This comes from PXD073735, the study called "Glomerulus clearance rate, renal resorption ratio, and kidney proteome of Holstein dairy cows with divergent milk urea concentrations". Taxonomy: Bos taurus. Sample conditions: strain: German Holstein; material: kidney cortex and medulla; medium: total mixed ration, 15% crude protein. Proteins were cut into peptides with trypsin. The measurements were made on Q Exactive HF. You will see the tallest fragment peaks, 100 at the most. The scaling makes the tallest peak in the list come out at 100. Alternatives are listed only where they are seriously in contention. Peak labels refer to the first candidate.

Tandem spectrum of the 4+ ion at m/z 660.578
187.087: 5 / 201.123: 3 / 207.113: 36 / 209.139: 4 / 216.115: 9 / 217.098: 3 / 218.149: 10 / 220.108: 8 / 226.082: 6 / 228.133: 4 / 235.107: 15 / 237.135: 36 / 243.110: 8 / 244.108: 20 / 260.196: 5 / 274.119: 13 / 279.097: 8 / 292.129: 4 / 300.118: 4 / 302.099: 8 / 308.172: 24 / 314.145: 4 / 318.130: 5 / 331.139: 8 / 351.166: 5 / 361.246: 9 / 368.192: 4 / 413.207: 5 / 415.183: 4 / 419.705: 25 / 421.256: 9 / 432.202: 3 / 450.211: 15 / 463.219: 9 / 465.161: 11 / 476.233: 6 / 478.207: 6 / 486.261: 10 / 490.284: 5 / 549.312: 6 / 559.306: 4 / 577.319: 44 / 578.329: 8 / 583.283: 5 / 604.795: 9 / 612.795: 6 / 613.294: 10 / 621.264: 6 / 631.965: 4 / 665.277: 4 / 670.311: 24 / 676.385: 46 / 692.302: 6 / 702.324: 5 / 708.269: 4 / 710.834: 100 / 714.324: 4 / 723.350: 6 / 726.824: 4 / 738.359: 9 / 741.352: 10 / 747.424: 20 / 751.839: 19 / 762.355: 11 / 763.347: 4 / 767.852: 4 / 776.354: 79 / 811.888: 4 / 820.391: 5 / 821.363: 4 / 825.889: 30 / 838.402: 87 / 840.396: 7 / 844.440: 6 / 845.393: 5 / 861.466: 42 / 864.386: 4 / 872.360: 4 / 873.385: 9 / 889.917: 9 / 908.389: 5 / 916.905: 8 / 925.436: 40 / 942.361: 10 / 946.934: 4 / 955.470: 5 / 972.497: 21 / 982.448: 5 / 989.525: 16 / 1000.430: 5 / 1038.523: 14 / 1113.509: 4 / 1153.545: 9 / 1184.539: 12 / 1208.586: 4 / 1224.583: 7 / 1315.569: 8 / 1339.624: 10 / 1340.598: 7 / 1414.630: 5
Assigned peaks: 710.834 [b12++]; 776.354 [b13++]; 676.385 [y6]; 577.319 [y5]; 861.466 [y8]; 237.135 [b2]; 825.889 [b14++]; 308.172 [b3]; 972.497 [y9-NH3]; 747.424 [y7]; 989.525 [y9]; 486.261 [y9-H2O++]; 889.917 [b15++]; 361.246 [y3]; 604.795 [b10++]; 421.256 [b4]; 243.110 [int. QN]; 549.312 [b5]; 844.440 [y8-NH3]; 318.130 [int. SET]; 260.196 [y2]; 490.284 [y4]; 702.324 [b12-NH3++]; 821.363 [b7-NH3]; 209.139 [a2]; 314.145 [int. QNA]; 946.934 [b16++]; 300.118 [int. SET-H2O]; 228.133 [int. VQ]; 559.306 [y5-H2O]; 1208.586 [b10]
ID: VHAIQC(+71.04)DVRDPDMVQNAVSETIK
Assignment confidence: very high
PTMs: propionamide on C6 | Chemical formula: C110H183N33O38S2 | Theoretical neutral mass: 2638.2843 Da | Cleavages seen: 15 of 22 | Protein's organism: Bos taurus | Stretches of unproven order: V1-H2, C6-D10, P11-D12, I22-K23
Likely also present: FSGWYDADLSPAGHEEAK (3+, m/z 660.63): 218.149 [y2]; 235.107 [b2]; 292.129 [b3]; 476.233 [y4]; 478.207 [b4]; 613.294 [y5]; 670.311 [y6]; 741.352 [y7]; 838.402 [y8]; 925.436 [y9]; 942.361 [b8]; 1038.523 [y10]; 1153.545 [y11]; 1224.583 [y12]